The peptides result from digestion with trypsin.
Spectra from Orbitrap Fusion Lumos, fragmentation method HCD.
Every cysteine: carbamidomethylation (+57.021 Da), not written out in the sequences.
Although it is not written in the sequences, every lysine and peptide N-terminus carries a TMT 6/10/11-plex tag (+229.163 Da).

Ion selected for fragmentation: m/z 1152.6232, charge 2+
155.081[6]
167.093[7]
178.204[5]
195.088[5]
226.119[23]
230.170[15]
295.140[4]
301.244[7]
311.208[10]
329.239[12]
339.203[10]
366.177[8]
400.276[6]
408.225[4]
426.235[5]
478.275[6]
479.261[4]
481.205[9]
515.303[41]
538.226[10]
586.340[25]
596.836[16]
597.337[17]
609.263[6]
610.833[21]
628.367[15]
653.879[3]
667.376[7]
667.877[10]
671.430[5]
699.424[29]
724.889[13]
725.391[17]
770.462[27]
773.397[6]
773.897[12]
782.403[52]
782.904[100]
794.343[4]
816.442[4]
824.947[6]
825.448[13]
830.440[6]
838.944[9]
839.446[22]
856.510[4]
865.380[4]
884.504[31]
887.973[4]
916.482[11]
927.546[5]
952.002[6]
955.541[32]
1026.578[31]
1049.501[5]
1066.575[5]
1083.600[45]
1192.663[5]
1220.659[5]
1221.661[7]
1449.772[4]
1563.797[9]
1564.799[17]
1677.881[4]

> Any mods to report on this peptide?
No.

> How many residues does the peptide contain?
Number of residues: 22.

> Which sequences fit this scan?
VADALANAAGHLDDLPGALSAL
Estimated confidence: 99%

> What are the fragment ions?
b(14)(2+) (782.403) | b(10) (1083.600) | b(3) (515.303) | b(8) (955.541) | b(9) (1026.578) | b(7) (884.504) | b(5) (699.424) | b(6) (770.462) | b(4) (586.340) | PGA internal (226.119) | b(11)(2+) (610.833) | b(13)(2+) isotope (725.391) | b(14) isotope (1564.799) | y(7) (628.367) | tag ion (230.170) | b(13)(2+) (724.889) | b(1) (329.239) | b(14)-NH3(2+) (773.897) | b(12)(2+) isotope (667.877) | LPGA internal (339.203) | b(15)(2+) (838.944) | b(14) (1563.797) | HLDD internal (481.205) | HLD internal (366.177) | a(1) (301.244) | b(12)(2+) (667.376) | b(11) isotope (1221.661) | GH-CO internal (167.093) | b(2) (400.276) | b(14)-H2O(2+) (773.397) | PG internal (155.081) | b(11) (1220.659) | a(5) (671.430) | GH internal (195.088) | a(11) (1192.663) | PGALS internal (426.235) | b(10)-NH3 (1066.575) | a(8) (927.546) | a(7) (856.510)

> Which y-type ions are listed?
y7.

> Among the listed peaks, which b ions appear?
b1, b2, b3, b4, b5, b6, b7, b8, b9, b10, b11, b12, b13, b14 and b15.